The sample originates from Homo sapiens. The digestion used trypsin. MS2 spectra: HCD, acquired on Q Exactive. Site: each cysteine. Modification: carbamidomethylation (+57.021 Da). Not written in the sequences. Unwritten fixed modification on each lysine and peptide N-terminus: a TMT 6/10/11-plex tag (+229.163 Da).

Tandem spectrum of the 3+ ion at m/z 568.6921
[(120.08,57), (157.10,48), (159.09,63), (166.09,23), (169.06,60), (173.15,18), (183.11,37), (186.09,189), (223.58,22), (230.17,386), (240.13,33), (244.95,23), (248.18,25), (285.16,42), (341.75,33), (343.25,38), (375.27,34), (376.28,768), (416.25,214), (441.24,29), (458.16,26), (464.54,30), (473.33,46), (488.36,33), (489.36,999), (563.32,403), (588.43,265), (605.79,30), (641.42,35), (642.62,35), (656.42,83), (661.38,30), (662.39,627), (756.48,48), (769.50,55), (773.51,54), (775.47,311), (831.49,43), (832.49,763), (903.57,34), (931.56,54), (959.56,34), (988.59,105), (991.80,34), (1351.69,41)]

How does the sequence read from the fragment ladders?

The precursor sits at m/z 568.6921 with charge 3+, so the neutral mass is 1703.054 Da.

y series read C-terminus first; origin at water plus a proton (19.018):
y1 376.28: +357.26 = K(+229.16)
y2 489.36: +113.08 = L/I
y3 588.43: +99.07 = V
y5 773.51: +185.08 = a gap, perhaps A + N, or G + Q
Remaining mass between the last y ion and MH+: 930.55 = a gap that this step does not resolve

b ions in order from the N-terminus, measured from a proton (1.007):
b1 416.25: +415.24 = W with the terminal +229.16
b2 563.32: +147.07 = F
b3 662.39: +99.07 = V
b4 775.47: +113.08 = L/I
b5 832.49: +57.02 = G
b6 931.56: +99.07 = V
b7 988.59: +57.03 = G

The complement of y 588.43 lies 128.05 from b 988.59: Q

The matched peptide reads WFVLGVGQVIK and has a calculated mass of 1703.054 Da. The mass differences alone cannot distinguish L from I.

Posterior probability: 99%
What each peak is:
imm F	120.08
internal GV	157.10
imm W	159.09
internal GQ	186.09
intact tag	230.17
internal VGQ	285.16
y1+	376.28
b1+	416.25
y2+	489.36
b2+	563.32
y3+	588.43
b3+	662.39
y5-NH3+	756.48
y5+	773.51
b4+	775.47
b5+	832.49
a6+	903.57
b6+	931.56
b7+	988.59